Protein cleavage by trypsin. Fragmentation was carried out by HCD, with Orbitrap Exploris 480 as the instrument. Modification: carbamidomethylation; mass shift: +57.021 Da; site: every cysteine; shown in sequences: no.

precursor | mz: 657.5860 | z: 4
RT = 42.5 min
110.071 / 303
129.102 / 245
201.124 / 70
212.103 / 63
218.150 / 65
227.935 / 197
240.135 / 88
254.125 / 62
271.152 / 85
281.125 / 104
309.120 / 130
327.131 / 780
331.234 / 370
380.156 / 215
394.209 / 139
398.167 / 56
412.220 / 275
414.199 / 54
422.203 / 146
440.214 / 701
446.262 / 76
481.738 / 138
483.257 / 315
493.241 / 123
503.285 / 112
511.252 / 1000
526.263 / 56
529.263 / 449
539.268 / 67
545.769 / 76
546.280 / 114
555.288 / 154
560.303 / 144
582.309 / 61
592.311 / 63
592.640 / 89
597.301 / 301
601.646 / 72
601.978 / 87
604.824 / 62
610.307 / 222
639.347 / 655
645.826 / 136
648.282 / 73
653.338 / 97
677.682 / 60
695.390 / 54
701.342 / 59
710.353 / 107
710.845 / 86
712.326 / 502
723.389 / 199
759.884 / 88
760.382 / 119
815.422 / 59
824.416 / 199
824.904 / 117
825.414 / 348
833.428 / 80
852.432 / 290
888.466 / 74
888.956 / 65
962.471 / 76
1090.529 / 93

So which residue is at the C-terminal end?
The residue is arginine (R).

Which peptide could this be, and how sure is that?
1) NRPGNALEKEVESIGAHLN(+0.98)AYSTR: 0.99

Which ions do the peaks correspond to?
526.263: y(4)
597.301: y(5)
712.326: y(6)
825.414: y(7)
962.471: y(8)
481.738: y(8)++
1090.529: y(10)
545.769: y(10)++
645.826: y(12)++
710.353: y(13)++
759.884: y(14)++
824.416: y(15)++
592.640: y(16)+++
271.152: b(2)
539.268: b(5)
610.307: b(6)
723.389: b(7)
852.432: b(8)
555.288: b(10)++
604.824: b(11)++
833.428: b(16)++
601.646: b(17)+++
639.347: b(18)+++
677.682: b(19)+++
701.342: y(13)-H2O++
254.125: b(2)-NH3
546.280: b(10)-H2O++
582.309: a(6)
653.338: precursor-NH3++++
201.124: internal SI
110.071: imm. H
601.978: b(17)+++ isotope
760.382: y(14)++ isotope

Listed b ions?
b2, b5, b6, b7, b8, b10, b11, b16, b17, b18 and b19.